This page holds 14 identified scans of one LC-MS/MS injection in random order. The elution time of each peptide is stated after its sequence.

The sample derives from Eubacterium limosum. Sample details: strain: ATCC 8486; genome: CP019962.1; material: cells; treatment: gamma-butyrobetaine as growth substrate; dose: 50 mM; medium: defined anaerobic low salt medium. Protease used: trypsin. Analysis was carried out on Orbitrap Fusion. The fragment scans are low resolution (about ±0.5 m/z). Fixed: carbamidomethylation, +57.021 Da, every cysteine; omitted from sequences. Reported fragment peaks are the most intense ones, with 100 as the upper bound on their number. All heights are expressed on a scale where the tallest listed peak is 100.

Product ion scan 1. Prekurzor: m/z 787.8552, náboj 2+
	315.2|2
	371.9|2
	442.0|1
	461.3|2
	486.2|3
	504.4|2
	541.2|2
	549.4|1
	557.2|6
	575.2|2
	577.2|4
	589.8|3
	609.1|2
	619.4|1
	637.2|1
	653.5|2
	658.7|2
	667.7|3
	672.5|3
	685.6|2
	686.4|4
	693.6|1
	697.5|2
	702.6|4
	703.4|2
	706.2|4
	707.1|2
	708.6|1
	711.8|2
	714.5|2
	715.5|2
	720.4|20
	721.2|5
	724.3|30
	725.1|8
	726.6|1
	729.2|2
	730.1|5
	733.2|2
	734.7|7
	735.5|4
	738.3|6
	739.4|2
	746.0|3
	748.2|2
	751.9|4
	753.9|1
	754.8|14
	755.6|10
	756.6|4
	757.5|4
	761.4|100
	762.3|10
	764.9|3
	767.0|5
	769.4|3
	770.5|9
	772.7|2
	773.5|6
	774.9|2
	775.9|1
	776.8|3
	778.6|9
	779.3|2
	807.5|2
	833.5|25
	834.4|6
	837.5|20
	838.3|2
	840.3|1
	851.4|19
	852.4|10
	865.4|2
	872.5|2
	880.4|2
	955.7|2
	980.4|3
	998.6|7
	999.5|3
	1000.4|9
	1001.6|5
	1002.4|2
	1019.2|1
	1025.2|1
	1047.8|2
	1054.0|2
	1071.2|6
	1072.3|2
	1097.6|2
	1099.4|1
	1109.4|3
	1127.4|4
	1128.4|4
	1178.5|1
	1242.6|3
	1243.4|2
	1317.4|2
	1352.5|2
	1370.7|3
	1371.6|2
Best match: EKMDAYIFEDQSV
Confidence: very strong
What each peak is: 486.2: b4-18 | 557.2: b5-18 | 577.2: y5 | 706.2: y6-18 | 707.1: y6-18 isotope | 720.4: b6-18 or b12-18^2 | 724.3: y6 | 725.1: y6 isotope | 738.3: b6 | 739.4: b6 isotope | 778.6: parent-18^2 | 833.5: b7-18 | 837.5: y7 | 838.3: y7 isotope | 851.4: b7 | 852.4: b7 isotope | 980.4: b8-18 | 998.6: b8 | 999.5: b8 isotope | 1000.4: y8 | 1001.6: y8 isotope | 1109.4: b9-18 | 1127.4: b9 | 1242.6: b10 | 1243.4: b10 isotope | 1352.5: b11-18
Retention time: 31.8 min

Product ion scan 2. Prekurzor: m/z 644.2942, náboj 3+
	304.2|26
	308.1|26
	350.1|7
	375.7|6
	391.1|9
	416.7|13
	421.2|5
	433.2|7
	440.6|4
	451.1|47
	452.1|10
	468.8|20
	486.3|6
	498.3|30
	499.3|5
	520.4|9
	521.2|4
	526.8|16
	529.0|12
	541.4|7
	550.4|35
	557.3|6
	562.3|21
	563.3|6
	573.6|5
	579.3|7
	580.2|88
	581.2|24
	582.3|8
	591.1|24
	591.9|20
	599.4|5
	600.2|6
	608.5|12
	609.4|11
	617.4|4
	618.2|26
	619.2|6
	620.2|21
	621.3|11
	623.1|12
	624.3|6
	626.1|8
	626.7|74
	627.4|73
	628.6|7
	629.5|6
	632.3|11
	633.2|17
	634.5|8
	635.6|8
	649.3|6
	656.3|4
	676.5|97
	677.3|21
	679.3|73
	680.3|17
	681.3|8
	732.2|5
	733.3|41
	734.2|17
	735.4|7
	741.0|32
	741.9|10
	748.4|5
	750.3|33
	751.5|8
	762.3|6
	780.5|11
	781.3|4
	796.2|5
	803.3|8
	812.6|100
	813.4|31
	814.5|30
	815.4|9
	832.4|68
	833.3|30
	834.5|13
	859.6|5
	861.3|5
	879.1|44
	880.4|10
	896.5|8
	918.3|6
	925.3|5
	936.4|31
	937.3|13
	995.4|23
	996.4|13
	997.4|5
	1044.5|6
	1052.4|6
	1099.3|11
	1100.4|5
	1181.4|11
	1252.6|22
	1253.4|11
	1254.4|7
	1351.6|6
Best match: FCPSGAIVYGEAVEM[+15.9949]ER
Confidence: very strong
What each peak is: 304.2: y2 | 308.1: b2 | 375.7: y6^2 | 416.7: b8^2 | 433.2: y3-18 | 451.1: y3 | 452.1: y3 isotope | 468.8: y8^2 | 498.3: b9^2 | 526.8: b10^2 | 550.4: y9^2 | 562.3: y4-18 | 580.2: y4 | 581.2: y4 isotope | 620.2: b6 | 626.7: b12^2 | 656.3: y11^2 | 676.5: b13^2 | 679.3: y5 | 680.3: y5 isotope | 733.3: b7 | 734.2: b7 isotope | 741.0: b14^2 | 750.3: y6 | 751.5: y6 isotope | 812.6: y15^2 | 832.4: b8 | 833.3: b8 isotope | 861.3: y7-18 | 879.1: b16^2 | 936.4: y8 | 937.3: y8 isotope | 995.4: b9 | 996.4: b9 isotope | 1052.4: b10 | 1099.3: y9 | 1100.4: y9 isotope | 1181.4: b11 or y10-17 | 1252.6: b12 | 1253.4: b12 isotope | 1351.6: b13
Retention time: 31.2 min

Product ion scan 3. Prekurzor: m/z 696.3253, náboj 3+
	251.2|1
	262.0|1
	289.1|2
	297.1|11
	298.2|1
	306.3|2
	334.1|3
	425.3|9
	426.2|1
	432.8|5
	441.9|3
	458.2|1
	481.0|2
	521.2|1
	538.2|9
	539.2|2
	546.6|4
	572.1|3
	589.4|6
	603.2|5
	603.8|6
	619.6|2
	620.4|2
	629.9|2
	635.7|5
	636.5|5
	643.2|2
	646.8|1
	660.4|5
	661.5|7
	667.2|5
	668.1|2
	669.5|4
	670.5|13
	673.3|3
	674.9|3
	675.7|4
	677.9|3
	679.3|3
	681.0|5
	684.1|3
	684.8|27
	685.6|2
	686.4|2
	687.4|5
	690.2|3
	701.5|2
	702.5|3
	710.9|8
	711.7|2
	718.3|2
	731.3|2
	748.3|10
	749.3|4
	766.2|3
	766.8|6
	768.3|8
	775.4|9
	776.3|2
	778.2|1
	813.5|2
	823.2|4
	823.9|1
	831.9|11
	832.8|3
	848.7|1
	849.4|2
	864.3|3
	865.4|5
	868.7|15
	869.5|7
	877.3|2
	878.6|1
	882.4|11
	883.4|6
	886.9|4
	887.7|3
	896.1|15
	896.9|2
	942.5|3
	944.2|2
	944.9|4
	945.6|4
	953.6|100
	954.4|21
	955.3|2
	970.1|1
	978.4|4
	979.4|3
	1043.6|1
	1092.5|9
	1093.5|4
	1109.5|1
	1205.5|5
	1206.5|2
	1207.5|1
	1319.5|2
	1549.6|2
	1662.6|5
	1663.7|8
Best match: WFGEDITENINTELKDY
Confidence: very strong
What each peak is: 297.1: y2 | 334.1: b2 | 425.3: y3 | 426.2: y3 isotope | 538.2: y4 | 539.2: y4 isotope | 603.2: b10^2 | 660.4: b11^2 | 667.2: y5 | 668.1: y5 isotope | 670.5: y11^2 | 710.9: b12^2 | 748.3: b6 | 749.3: b6 isotope | 768.3: y6 | 775.4: b13^2 or y13-18^2 | 831.9: b14^2 | 864.3: y7-18 | 865.4: y7-17 | 868.7: y15-18^2 | 877.3: y15^2 | 882.4: y7 | 883.4: y7 isotope | 886.9: b15-18^2 | 896.1: b15^2 | 953.6: b16^2 | 978.4: b8 | 979.4: b8 isotope | 1092.5: b9 or y9-17 | 1109.5: y9 | 1205.5: b10 | 1206.5: b10 isotope | 1319.5: b11 | 1549.6: b13 | 1662.6: b14
Retention time: 38.3 min

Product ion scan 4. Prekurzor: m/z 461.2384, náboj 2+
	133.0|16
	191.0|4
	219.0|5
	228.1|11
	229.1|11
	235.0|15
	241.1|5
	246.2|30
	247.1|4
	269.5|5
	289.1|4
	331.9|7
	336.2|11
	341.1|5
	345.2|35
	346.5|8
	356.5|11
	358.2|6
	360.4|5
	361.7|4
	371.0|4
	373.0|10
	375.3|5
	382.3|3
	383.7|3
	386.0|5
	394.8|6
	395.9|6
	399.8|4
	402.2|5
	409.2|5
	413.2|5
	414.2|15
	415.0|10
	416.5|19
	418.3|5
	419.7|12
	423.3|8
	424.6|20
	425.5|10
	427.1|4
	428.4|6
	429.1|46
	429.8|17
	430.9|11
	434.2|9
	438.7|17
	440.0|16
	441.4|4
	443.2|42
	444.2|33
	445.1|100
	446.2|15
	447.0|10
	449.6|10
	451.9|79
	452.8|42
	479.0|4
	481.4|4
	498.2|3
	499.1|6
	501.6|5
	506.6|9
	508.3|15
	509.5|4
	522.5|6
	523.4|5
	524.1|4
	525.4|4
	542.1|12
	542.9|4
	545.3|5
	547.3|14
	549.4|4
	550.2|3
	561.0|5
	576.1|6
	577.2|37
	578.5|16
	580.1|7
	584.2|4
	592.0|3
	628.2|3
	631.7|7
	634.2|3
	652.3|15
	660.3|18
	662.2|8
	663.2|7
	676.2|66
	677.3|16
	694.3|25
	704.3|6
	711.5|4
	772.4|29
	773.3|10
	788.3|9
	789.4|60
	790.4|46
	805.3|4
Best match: NLDAYVLN
Confidence: very strong
What each peak is: 133.0: y1 | 228.1: b2 | 229.1: y2-17 | 246.2: y2 | 345.2: y3 | 414.2: b4 | 451.9: parent-18^2 | 508.3: y4 | 509.5: y4 isotope | 577.2: b5 | 676.2: b6 | 694.3: y6 | 772.4: b7-17 | 773.3: b7-17 isotope | 789.4: b7
Retention time: 31.4 min

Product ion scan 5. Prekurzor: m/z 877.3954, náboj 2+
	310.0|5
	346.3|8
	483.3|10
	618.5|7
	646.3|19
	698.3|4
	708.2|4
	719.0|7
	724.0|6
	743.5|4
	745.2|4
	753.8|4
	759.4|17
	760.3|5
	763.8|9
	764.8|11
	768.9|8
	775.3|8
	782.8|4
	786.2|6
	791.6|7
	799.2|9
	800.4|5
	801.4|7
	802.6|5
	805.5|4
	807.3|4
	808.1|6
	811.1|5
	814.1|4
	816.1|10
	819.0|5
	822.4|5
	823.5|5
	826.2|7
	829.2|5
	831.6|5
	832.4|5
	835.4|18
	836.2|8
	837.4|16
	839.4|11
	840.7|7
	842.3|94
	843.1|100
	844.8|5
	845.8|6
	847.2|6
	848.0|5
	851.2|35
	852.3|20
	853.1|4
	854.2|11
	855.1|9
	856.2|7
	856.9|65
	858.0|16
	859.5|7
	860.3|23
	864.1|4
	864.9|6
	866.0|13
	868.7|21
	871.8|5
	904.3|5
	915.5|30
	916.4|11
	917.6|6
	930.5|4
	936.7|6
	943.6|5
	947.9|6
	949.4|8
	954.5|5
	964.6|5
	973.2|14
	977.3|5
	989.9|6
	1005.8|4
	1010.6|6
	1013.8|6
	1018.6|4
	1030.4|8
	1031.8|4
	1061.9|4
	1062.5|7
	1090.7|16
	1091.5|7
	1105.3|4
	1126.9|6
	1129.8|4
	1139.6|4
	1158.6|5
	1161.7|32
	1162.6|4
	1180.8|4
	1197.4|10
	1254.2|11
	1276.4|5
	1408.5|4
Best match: GFICDMDGVIYHGNR
Confidence: very strong
What each peak is: 346.3: y3 | 483.3: y4 | 646.3: y5 | 759.4: y6 | 760.3: y6 isotope | 775.3: y13^2 | 839.4: b7 | 868.7: parent-18^2 | 915.5: y8 | 916.4: y8 isotope | 1161.7: y10 | 1162.6: y10 isotope | 1408.5: b12
Retention time: 30.9 min

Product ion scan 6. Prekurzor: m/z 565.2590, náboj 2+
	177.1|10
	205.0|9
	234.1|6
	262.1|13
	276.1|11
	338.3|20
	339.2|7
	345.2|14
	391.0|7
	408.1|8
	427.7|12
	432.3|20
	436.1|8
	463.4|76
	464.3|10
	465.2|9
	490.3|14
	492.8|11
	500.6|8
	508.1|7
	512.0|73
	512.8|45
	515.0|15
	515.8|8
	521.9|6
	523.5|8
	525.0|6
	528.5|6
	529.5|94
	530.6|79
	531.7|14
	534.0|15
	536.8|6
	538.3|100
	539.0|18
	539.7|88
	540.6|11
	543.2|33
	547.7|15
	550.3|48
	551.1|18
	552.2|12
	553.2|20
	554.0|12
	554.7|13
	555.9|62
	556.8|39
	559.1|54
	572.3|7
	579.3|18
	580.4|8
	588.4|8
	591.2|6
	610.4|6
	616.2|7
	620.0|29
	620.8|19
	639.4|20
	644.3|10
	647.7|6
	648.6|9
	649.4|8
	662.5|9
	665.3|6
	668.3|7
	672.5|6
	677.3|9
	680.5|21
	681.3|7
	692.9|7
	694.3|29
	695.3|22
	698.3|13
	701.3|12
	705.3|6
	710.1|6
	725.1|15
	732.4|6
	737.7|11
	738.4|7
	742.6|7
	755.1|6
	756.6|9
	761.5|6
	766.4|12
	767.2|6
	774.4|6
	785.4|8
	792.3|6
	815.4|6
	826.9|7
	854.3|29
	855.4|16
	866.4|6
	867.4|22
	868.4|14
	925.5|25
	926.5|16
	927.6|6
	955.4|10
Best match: GFACDFSGIR
Confidence: very strong
What each peak is: 177.1: a2 | 205.0: b2 | 276.1: b3 | 345.2: y3 | 408.1: a4 | 427.7: y7^2 | 432.3: y4 | 436.1: b4 | 463.4: y8^2 | 536.8: y9^2 | 555.9: parent-18^2 | 579.3: y5 | 580.4: y5 isotope | 677.3: y6-17 | 694.3: y6 | 698.3: b6 | 785.4: b7 | 854.3: y7 | 855.4: y7 isotope | 925.5: y8 | 926.5: y8 isotope | 955.4: b9
Retention time: 29.4 min

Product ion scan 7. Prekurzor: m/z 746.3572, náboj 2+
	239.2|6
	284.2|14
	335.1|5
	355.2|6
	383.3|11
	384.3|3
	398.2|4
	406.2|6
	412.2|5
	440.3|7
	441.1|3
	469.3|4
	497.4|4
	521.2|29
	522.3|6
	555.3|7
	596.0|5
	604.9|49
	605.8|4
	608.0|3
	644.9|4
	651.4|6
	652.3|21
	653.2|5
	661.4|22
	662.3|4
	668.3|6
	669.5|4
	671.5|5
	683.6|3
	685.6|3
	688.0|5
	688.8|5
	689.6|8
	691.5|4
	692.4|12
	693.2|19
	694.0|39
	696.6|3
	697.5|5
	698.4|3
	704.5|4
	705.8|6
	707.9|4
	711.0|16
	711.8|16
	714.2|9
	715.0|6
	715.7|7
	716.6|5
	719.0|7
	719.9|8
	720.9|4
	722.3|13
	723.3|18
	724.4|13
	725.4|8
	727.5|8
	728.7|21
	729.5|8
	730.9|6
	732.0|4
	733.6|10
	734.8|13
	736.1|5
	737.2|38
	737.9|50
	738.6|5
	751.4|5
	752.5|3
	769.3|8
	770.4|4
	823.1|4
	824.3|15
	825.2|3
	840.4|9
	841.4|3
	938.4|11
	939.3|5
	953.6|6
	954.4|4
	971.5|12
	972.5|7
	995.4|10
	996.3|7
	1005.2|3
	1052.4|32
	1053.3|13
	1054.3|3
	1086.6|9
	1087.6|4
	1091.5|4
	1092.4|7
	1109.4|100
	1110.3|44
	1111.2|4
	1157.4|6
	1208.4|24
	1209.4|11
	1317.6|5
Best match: VAIVGGGNTAMDACR
Confidence: very strong
What each peak is: 284.2: b3 | 335.1: y2 | 355.2: a4 | 383.3: b4 | 384.3: b4 isotope | 406.2: y3 | 440.3: b5 | 441.1: b5 isotope | 469.3: a6 | 497.4: b6 | 521.2: y4 | 522.3: y4 isotope | 604.9: y12^2 | 651.4: b8-17 | 652.3: y5 | 653.2: y5 isotope | 661.4: y13^2 | 723.3: y6 | 737.2: parent-18^2 | 751.4: b9-18 | 824.3: y7 | 825.2: y7 isotope | 840.4: b10 | 841.4: b10 isotope | 938.4: y8 | 939.3: y8 isotope | 953.6: b11-18 | 954.4: b11-18 isotope | 971.5: b11 | 972.5: b11 isotope | 995.4: y9 | 996.3: y9 isotope | 1052.4: y10 | 1053.3: y10 isotope | 1086.6: b12 | 1087.6: b12 isotope | 1091.5: y11-18 | 1092.4: y11-17 | 1109.4: y11 | 1110.3: y11 isotope | 1208.4: y12 | 1209.4: y12 isotope | 1317.6: b14
Retention time: 25.4 min

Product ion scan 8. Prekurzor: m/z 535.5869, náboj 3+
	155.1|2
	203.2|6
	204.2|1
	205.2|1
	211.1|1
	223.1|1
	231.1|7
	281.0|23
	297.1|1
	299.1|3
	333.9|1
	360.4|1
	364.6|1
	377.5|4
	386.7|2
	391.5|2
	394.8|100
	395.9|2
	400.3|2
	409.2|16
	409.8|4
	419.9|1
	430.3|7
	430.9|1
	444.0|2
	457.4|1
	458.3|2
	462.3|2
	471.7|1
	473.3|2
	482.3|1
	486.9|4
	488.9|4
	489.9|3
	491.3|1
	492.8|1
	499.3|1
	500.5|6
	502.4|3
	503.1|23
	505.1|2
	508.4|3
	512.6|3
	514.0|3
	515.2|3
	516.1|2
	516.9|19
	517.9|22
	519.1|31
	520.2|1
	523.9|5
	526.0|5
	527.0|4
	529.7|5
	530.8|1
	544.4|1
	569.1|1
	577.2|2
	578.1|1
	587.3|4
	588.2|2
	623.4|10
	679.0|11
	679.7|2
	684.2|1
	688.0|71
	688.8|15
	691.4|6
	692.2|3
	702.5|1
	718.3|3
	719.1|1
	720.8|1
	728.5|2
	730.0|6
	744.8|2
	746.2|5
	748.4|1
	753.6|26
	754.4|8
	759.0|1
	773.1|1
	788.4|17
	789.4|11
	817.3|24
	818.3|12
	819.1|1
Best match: VMEKEEAPNDEVSK
Confidence: very strong
What each peak is: 203.2: a2 | 231.1: b2 | 394.8: y7^2 | 409.2: b7^2 | 430.3: y8^2 | 462.3: y4 | 577.2: y5 | 578.1: y5 isotope | 623.4: y11^2 | 679.0: y12-18^2 | 688.0: y12^2 | 691.4: y6 | 692.2: y6 isotope | 730.0: b13^2 | 746.2: b6 | 753.6: y13^2 | 788.4: y7 | 817.3: b7 | 818.3: b7 isotope
Retention time: 20.1 min

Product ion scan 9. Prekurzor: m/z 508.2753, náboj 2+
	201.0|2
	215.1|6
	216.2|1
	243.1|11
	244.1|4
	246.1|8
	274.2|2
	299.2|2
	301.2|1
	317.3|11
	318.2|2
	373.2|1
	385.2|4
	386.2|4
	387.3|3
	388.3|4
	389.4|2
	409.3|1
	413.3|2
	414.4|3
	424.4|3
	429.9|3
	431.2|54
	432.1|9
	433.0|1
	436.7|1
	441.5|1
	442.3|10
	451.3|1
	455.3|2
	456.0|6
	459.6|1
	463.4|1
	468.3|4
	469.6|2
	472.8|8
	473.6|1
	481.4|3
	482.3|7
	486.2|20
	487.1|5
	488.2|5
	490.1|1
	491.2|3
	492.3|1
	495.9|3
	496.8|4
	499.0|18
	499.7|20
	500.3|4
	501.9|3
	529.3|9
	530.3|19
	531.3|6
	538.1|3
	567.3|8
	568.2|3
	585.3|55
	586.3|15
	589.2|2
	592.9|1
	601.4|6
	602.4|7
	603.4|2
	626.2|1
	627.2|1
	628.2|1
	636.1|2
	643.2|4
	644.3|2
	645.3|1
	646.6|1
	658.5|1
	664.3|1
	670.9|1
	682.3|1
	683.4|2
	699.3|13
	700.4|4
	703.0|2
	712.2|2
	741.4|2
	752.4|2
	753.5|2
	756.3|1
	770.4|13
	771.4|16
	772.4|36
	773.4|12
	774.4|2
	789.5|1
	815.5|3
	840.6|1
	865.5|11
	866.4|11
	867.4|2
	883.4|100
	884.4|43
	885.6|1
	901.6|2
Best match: TVGDIVNALN
Confidence: very strong
What each peak is: 246.1: y2 | 317.3: y3 | 431.2: y4 | 432.1: y4 isotope | 468.3: b5-18 | 486.2: b5 | 487.1: b5 isotope | 499.0: parent-18^2 | 530.3: y5 | 531.3: y5 isotope | 567.3: b6-18 | 568.2: b6-18 isotope | 585.3: b6 | 586.3: b6 isotope | 643.2: y6 | 644.3: y6 isotope | 699.3: b7 | 700.4: b7 isotope | 770.4: b8 | 815.5: y8 | 865.5: b9-18 | 883.4: b9 | 884.4: b9 isotope
Retention time: 31.9 min

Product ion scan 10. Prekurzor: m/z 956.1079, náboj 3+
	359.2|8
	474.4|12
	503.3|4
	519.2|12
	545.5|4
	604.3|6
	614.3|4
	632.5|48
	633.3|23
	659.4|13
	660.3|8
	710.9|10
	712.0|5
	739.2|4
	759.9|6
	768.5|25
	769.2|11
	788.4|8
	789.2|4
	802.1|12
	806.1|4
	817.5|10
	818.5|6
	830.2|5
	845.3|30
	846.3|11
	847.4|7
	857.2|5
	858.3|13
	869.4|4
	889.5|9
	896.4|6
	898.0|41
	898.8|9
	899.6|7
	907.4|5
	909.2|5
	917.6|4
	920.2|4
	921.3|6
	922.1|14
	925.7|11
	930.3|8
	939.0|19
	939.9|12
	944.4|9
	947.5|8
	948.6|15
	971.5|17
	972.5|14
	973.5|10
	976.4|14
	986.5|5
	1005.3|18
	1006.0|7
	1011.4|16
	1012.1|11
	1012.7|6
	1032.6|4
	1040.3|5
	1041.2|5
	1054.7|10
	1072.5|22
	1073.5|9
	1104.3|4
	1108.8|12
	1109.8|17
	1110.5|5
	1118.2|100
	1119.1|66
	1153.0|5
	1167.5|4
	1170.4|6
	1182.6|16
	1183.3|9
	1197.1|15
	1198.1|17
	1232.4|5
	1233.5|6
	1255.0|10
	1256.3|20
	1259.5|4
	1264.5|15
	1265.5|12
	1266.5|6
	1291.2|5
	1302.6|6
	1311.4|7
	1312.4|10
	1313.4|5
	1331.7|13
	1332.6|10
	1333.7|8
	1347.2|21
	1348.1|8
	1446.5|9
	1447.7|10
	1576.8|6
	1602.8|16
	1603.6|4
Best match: IEIFEPELTCVDGVCQMGENADLAR
Confidence: very strong
What each peak is: 359.2: y3 | 474.4: y4 | 503.3: b4 | 604.3: a5 | 614.3: b5-18 | 632.5: b5 | 633.3: b5 isotope | 659.4: y6 | 710.9: y13^2 | 768.5: y14^2 | 788.4: y7 | 789.2: y7 isotope | 802.1: b14^2 | 845.3: y8 | 846.3: y8 isotope | 858.3: b7 | 898.0: y16^2 | 948.6: y17^2 | 971.5: b8 | 976.4: y9 | 1005.3: y18^2 | 1011.4: b17^2 | 1072.5: b9 | 1073.5: b9 isotope | 1118.2: y20^2 | 1182.6: y21^2 | 1197.1: b21^2 | 1255.0: b22^2 | 1256.3: y22^2 | 1264.5: y11 | 1265.5: y11 isotope | 1331.7: b11 | 1332.6: b11 isotope | 1602.8: b14
Retention time: 36.6 min

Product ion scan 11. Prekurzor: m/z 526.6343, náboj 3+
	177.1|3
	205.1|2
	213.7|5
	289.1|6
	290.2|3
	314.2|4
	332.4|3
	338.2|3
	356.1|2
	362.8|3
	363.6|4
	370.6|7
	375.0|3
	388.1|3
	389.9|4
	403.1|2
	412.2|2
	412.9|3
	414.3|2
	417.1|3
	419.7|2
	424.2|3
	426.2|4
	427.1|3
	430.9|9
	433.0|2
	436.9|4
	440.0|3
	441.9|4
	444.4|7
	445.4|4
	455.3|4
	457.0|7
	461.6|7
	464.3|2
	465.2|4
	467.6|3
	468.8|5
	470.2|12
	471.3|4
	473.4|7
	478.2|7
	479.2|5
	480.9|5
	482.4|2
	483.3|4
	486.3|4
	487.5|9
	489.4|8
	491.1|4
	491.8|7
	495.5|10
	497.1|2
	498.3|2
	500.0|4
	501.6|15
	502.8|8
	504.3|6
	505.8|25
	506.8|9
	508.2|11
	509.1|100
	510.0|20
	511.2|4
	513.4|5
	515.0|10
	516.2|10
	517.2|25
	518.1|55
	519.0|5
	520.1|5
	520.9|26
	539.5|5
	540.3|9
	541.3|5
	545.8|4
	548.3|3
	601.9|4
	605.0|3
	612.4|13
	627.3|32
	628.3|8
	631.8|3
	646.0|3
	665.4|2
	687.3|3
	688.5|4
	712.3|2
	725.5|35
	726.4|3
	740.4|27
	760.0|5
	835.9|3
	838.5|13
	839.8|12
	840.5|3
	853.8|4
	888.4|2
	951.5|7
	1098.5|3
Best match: RVNLELILSNHNR
Confidence: very strong
What each peak is: 289.1: y2 | 426.2: y3 | 430.9: b11^3 | 483.3: b4 | 520.9: parent-18^3 | 540.3: y4 | 548.3: y9^2 | 612.4: b5 | 627.3: y5 | 628.3: y5 isotope | 725.5: b6 | 726.4: b6 isotope | 740.4: y6 | 838.5: b7
Retention time: 27.9 min

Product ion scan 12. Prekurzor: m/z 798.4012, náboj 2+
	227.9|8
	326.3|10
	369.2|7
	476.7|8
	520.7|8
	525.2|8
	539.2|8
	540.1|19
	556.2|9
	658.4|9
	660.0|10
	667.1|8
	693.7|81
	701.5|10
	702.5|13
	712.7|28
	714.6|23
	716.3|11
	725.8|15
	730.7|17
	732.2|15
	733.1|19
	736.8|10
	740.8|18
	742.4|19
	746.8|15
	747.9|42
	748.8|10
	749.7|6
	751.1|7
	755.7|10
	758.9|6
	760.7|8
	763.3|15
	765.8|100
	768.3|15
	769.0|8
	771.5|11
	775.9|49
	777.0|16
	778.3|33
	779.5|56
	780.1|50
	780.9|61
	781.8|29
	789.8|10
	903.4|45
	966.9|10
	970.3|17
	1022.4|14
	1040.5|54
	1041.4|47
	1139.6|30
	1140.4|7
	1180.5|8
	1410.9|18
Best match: ANSAIVHGGYAEAHAK
Confidence: very strong
What each peak is: 326.3: b4-18 | 520.7: y10^2 | 539.2: b6-17 | 556.2: b6 | 903.4: y9 | 970.3: b10 | 1022.4: y10-18 | 1040.5: y10 | 1139.6: y11 | 1140.4: y11 isotope | 1410.9: y14
Retention time: 20.4 min

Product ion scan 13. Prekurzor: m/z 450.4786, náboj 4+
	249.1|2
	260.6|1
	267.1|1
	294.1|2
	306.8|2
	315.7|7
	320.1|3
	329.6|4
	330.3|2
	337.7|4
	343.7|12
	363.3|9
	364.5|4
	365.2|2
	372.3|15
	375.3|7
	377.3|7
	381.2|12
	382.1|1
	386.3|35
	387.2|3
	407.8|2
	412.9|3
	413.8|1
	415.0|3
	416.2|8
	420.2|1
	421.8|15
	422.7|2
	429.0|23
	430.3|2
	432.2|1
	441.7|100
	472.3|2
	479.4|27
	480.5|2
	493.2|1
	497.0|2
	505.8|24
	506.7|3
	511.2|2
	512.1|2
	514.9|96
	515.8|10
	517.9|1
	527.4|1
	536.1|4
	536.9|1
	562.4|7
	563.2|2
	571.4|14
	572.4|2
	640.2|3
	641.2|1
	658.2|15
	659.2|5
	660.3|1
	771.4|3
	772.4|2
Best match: EHPFFIATQAHPEFK
Confidence: very strong
What each peak is: 343.7: y9^3 | 381.2: y10^3 | 386.3: b6^2 | 421.8: b7^2 | 429.0: y7^2 | 479.4: y8^2 or y12^3 | 505.8: y9-18^2 or y13-18^3 | 511.2: b4 | 514.9: y9^2 | 571.4: y10^2 | 658.2: b5 | 659.2: b5 isotope | 771.4: b6 | 772.4: b6 isotope
Retention time: 28.1 min

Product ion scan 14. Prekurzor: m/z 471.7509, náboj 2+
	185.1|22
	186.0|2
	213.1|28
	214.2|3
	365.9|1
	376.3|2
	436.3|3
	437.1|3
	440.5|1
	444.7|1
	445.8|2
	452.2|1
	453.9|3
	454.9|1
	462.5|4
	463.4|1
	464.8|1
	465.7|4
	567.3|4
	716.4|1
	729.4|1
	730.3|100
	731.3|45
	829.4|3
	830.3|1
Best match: IVYDAFSK
Confidence: very strong
What each peak is: 185.1: a2 | 213.1: b2 | 567.3: y5 | 730.3: y6 | 731.3: y6 isotope | 829.4: y7 | 830.3: y7 isotope
Retention time: 26.6 min